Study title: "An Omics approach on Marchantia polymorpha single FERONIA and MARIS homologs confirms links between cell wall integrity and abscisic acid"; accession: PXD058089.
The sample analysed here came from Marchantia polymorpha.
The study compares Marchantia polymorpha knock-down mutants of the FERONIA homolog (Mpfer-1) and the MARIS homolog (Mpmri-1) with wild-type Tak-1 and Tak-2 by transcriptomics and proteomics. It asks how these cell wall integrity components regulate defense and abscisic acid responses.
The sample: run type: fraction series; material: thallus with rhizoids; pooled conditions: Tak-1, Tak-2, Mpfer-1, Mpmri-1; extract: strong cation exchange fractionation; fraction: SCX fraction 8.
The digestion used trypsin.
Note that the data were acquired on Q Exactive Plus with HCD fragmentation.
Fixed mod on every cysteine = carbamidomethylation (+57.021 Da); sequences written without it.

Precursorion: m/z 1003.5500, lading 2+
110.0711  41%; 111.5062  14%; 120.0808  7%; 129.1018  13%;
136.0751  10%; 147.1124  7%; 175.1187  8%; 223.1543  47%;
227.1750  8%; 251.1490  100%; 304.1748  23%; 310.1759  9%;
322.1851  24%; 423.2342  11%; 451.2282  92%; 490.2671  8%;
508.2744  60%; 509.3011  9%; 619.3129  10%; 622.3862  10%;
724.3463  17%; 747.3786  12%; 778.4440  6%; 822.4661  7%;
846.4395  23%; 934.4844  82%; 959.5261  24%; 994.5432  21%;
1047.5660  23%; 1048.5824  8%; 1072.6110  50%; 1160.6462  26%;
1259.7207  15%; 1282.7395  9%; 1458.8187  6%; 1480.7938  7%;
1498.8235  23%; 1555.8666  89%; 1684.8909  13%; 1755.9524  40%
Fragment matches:
y1: 147.1124
y2: 310.1759
y4: 508.2744
y6: 724.3463
y8: 934.4844
y9: 1047.5660
y10: 1160.6462
y11: 1259.7207
y13: 1458.8187
y14: 1555.8666
y14++: 778.4440
y15: 1684.8909
y16: 1755.9524
b2: 251.1490
b3: 322.1851
b4: 451.2282
b6: 619.3129
b7: 747.3786
b8: 846.4395
b9: 959.5261
b10: 1072.6110
b12: 1282.7395
b14: 1498.8235
y1-H2O: 129.1018
y4-H2O: 490.2671
b3-H2O: 304.1748
b14-H2O: 1480.7938
a2: 223.1543
a4: 423.2342
p-H2O++: 994.5432
IL internal: 227.1750
PAQVIL internal: 622.3862
Imm-H: 110.0711
Imm-Y: 136.0751
Leading candidate: HLAEPAQVILPISEPTYK - firm, 99%
Formula: C93H148N22O27; Mass error: -1.5 ppm; Explained intensity: 95%; Organism: Marchantia polymorpha; Order not shown by the fragments: H1-L2, P11-I12, S13-E14, P15-T16